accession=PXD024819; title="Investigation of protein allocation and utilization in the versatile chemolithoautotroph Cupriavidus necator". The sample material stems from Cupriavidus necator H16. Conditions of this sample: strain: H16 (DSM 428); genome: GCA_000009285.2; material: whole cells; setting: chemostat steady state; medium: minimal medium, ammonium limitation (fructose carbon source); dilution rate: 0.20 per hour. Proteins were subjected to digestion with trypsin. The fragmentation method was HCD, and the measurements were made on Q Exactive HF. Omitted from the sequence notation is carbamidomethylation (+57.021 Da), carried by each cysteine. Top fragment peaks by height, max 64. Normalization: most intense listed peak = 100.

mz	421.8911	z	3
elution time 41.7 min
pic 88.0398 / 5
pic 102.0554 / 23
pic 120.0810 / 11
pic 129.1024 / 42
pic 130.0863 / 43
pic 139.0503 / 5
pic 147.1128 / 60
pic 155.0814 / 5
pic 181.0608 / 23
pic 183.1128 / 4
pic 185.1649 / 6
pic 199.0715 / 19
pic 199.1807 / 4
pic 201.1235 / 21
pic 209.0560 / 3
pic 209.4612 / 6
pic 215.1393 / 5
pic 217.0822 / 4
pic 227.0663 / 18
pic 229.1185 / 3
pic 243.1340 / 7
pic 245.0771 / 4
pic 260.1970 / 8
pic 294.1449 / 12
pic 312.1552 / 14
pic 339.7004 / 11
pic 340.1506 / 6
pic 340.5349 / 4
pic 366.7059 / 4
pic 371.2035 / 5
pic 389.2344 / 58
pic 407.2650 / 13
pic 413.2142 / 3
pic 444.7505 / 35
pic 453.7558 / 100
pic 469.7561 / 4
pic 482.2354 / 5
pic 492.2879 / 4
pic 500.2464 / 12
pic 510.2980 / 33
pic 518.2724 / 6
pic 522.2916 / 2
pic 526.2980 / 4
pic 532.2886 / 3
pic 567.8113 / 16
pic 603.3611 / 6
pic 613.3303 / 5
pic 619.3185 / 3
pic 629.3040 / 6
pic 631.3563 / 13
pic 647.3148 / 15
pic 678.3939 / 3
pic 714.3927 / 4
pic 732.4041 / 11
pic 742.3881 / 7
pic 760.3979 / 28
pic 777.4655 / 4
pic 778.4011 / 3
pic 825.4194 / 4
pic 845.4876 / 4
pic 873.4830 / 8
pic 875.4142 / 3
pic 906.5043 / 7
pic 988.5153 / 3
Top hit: EDIEVRDFLK
P(correct): 99%
Modified residues: none | Error: +0.6 ppm | Explained intensity: 70% | Cleavages seen: 9 of 9 | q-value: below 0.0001 | Protein's organism: Cupriavidus necator | Observed mass: 1262.651 Da
Annotated peaks:
88.04,Imm-D
102.06,a1
120.08,Imm-F
129.10,y1-H2O
130.09,y1-NH3
147.11,y1
201.12,DI-CO internal
215.14,IE-CO internal
217.08,a2
227.07,b2-H2O
229.12,DI internal
243.13,IE internal
245.08,b2
260.20,y2
339.70,y5++
340.15,b3-H2O
340.53,y8+++
371.20,VRD internal
389.23,y6++
407.27,y3
444.75,y7-H2O++
453.76,y7++
500.25,EVRD internal
510.30,y8++
518.27,VRDF internal
522.29,y4
532.29,RDFL internal
567.81,y9++
678.39,y5
777.47,y6
906.50,y7